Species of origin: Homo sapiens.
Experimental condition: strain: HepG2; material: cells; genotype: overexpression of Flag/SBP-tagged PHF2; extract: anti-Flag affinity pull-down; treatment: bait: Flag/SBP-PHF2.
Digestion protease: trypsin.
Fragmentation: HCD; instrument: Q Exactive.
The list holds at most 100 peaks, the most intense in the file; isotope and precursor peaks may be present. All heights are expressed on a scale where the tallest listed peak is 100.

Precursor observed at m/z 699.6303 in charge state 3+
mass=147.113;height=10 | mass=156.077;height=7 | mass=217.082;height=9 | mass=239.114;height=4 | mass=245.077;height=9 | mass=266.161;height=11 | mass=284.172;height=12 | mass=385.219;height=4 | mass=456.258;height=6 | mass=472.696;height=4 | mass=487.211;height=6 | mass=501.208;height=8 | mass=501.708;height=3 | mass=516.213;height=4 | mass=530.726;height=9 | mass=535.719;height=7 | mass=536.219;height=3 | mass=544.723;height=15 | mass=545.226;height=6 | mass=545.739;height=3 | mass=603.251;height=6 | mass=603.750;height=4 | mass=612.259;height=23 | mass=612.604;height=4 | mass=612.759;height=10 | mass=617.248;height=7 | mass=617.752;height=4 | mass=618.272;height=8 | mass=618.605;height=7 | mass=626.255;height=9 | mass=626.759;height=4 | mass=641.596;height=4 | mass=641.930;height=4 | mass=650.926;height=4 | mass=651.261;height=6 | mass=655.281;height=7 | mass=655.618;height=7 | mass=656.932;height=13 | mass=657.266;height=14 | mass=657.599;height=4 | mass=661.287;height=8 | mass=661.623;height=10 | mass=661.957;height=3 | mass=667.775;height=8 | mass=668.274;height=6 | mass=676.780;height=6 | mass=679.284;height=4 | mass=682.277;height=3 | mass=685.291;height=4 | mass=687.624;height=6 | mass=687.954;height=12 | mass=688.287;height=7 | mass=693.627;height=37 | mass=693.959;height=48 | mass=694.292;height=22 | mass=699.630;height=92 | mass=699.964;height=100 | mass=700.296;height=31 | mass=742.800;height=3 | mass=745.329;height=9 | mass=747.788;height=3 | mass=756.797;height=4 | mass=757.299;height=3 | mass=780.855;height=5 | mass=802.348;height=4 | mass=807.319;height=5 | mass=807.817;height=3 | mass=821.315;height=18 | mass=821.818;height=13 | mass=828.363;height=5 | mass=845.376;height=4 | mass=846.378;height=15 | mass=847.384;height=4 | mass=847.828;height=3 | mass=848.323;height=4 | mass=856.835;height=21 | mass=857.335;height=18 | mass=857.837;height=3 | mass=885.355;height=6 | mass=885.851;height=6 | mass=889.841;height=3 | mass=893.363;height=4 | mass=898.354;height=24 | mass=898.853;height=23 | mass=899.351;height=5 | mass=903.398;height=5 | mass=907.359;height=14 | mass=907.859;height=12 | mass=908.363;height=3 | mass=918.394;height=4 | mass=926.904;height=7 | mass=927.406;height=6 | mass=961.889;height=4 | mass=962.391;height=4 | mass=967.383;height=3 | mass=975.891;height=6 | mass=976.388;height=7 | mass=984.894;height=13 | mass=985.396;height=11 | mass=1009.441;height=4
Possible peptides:
1. DEYERH(cam)NSYTC(cam)EATHK - leaning
Measured neutral mass: 2095.869 Da
Peak annotations: 147.113 -> y1; 217.082 -> a2; 239.114 -> int(TH); 245.077 -> b2; 266.161 -> y2-H2O; 284.172 -> y2; 385.219 -> y3; 456.258 -> y4; 501.208 -> b7^2+; 501.708 -> b7^2+ M+1; 535.719 -> b8-H2O^2+; 536.219 -> b8-H2O^2+ M+1; 544.723 -> b8^2+; 545.226 -> b8^2+ M+1; 617.248 -> b9-H2O^2+; 617.752 -> b9-H2O^2+ M+1; 618.272 -> y14^3+; 618.605 -> y14^3+ M+1; 626.255 -> b9^2+; 626.759 -> b9^2+ M+1; 661.287 -> y15^3+; 661.623 -> y15^3+ M+1; 661.957 -> y15^3+ M+2; 667.775 -> b10-H2O^2+; 668.274 -> b10-H2O^2+ M+1; 676.780 -> b10^2+; 693.627 -> precursor-H2O^3+; 693.959 -> precursor-H2O^3+ M+1; 694.292 -> precursor-H2O^3+ M+2; 699.630 -> precursor^3+; 699.964 -> precursor^3+ M+1; 700.296 -> precursor^3+ M+2; 745.329 -> y6; 747.788 -> b11-H2O^2+; 756.797 -> b11^2+; 757.299 -> b11^2+ M+1; 780.855 -> y12^2+; 821.315 -> b12^2+; 821.818 -> b12^2+ M+1; 828.363 -> y7-H2O; 845.376 -> y13^2+; 846.378 -> y7; 847.384 -> y7 M+1; 847.828 -> b13-H2O^2+; 848.323 -> b13-NH3^2+; 856.835 -> b13^2+; 857.335 -> b13^2+ M+1; 857.837 -> b13^2+ M+2; 898.354 -> b14-H2O^2+; 898.853 -> b14-H2O^2+ M+1; 899.351 -> b14-H2O^2+ M+2; 907.359 -> b14^2+; 907.859 -> b14^2+ M+1; 908.363 -> b14^2+ M+2; 918.394 -> y14-NH3^2+; 926.904 -> y14^2+; 927.406 -> y14^2+ M+1; 967.383 -> b15-NH3^2+; 975.891 -> b15^2+; 976.388 -> b15^2+ M+1; 1009.441 -> y8